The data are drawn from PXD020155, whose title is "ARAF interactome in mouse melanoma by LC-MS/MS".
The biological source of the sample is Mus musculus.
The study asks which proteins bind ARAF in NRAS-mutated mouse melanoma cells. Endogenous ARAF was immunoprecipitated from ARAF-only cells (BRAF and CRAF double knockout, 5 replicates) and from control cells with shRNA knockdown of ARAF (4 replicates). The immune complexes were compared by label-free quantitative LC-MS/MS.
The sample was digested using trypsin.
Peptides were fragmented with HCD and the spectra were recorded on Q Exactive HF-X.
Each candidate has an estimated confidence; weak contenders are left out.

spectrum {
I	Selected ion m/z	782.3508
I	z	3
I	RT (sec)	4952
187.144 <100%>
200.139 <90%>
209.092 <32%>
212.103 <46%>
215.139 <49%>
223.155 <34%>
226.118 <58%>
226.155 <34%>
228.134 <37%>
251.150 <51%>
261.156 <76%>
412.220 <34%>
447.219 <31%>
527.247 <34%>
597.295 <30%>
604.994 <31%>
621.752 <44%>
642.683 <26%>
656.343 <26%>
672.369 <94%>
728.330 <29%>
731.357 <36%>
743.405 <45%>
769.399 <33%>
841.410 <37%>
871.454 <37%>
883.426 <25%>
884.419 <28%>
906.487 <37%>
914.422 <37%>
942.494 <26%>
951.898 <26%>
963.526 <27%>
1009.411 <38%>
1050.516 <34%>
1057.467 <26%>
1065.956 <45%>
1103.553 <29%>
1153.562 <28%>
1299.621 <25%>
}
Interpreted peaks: 597.295 = y(5)+; 728.330 = y(6)+ +M; 841.410 = y(7)+ +I; 1103.553 = y(9)+ +YV; 951.898 = y(17)++; 1009.411 = y(18)++ +D; 1065.956 = y(19)++ +I; 215.139 = b(2)+ +TI; 187.144 = a(2)+
Peptide: TIIDMSSANGVDYVIMGMPHR and a calcium ion in place of two protons (+37.947 Da), position not fixed by the fragments
Probability: 40%
Also possible: none of these [60%]